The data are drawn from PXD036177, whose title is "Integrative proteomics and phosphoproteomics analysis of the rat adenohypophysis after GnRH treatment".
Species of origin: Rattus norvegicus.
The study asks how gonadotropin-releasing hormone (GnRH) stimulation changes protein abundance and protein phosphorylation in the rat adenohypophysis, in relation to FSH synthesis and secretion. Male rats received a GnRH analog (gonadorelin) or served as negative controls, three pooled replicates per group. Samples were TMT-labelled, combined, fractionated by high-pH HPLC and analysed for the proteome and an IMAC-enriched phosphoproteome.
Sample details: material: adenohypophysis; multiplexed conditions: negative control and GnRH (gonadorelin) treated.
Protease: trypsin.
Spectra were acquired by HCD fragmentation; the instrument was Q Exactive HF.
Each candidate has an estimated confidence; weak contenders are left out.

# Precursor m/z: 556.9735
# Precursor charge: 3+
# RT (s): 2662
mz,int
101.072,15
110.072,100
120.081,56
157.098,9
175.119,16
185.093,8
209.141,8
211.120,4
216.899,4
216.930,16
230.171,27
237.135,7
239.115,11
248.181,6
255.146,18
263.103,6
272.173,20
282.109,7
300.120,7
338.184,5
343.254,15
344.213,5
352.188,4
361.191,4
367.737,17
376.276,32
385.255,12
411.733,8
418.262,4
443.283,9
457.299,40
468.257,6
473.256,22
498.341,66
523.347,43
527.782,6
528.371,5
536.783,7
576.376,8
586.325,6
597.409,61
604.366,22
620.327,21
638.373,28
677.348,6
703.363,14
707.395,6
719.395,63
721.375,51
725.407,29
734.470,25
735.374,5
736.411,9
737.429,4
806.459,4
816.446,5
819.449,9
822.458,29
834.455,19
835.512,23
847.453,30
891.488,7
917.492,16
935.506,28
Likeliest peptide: [TMT6plex]-LNFDQPSDFK[TMT6plex]
Certainty: 99%
Next best: none
Theoretical neutral mass: 1667.8925 Da
Mass error: +3.7 ppm
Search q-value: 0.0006
From protein: Heparan sulfate proteoglycan 2 (Hspg2, F1LTJ5)
Measured neutral mass: 1667.899 Da
Order not shown by the fragments: none
Fragment ions: 719.395: b4, 120.081: F immonium, 523.347: y2, 457.299: b2, 376.276: y1, 847.453: b5, 725.407: y4, 822.458: y5, 638.373: y3, 230.171: tag ion, 604.366: b3, 343.254: b1, 101.072: Q immonium, 576.376: a3, 411.733: y5^2+, 282.109: internal PSD-H2O, 300.120: internal PSD, 707.395: y4-H2O
Another precursor seems to contribute: [TMT6plex]-NEFTITHVLIPR (3+, m/z 556.99): 175.119: y1, 272.173: y2, 385.255: y3, 473.256: b2, 498.341: y4, 597.409: y5, 620.327: b3, 721.375: b4, 734.470: y6, 834.455: b5, 835.512: y7, 935.506: b6